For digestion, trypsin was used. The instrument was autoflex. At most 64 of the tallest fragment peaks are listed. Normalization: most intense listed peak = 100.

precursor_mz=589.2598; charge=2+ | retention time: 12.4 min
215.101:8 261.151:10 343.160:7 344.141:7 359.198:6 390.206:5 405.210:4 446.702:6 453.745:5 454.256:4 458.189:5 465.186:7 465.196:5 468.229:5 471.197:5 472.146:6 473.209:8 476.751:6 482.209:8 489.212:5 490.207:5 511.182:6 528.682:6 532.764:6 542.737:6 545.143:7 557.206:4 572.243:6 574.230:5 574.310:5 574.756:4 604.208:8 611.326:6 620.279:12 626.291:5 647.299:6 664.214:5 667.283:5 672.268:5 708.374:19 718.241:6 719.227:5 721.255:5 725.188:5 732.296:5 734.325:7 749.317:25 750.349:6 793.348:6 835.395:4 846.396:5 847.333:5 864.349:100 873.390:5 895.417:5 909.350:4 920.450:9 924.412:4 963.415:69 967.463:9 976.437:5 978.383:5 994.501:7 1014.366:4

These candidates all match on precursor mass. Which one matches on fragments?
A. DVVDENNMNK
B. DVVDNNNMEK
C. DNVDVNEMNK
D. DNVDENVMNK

The answer is DVVDENNMNK, option A.

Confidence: 99%
Peak identities: 215.101 = b2 | 261.151 = y2 | 344.141 = int(VDE) | 458.189 = int(VDEN) | 473.209 = y8-H2O^2 | 482.209 = y8^2 | 489.212 = y4-NH3 | 620.279 = y5 | 672.268 = b6 | 732.296 = y6-NH3 | 749.317 = y6 | 847.333 = y7-NH3 | 864.349 = y7 | 963.415 = y8 | 1014.366 = b9-NH3